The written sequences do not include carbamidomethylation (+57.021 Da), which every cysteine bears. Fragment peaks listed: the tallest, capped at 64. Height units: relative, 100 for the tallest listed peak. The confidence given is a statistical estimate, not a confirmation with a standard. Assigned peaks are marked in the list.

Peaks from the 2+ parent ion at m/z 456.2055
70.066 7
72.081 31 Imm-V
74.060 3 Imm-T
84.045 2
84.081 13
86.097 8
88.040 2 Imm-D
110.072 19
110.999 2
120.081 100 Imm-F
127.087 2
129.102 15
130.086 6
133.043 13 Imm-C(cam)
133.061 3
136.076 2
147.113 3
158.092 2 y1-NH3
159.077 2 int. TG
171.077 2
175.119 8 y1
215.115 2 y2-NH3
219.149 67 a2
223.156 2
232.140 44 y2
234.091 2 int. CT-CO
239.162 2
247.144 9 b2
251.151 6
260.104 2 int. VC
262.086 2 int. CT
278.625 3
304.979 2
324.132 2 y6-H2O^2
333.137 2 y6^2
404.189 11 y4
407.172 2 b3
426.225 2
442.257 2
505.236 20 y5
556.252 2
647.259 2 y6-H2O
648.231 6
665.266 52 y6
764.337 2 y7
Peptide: FVCTGDGR (almost certain, 99%)
Chemical formula: C37H58N12O13S; Monoisotopic mass: 910.3967 Da; Intensity explained: 78%; Backbone bonds with an ion: 6 of 7; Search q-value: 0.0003; Source protein: Uncharacterized protein (DPMN_031324, A0A9D4RH80); Taxon: Dreissena polymorpha; Precursor neutral mass: 910.396 Da

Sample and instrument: Source organism: Dreissena polymorpha. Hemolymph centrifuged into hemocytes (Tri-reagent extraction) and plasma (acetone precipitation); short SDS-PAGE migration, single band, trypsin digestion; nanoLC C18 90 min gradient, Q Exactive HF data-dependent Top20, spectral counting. The digest was prepared with trypsin. Instrument | Q Exactive HF.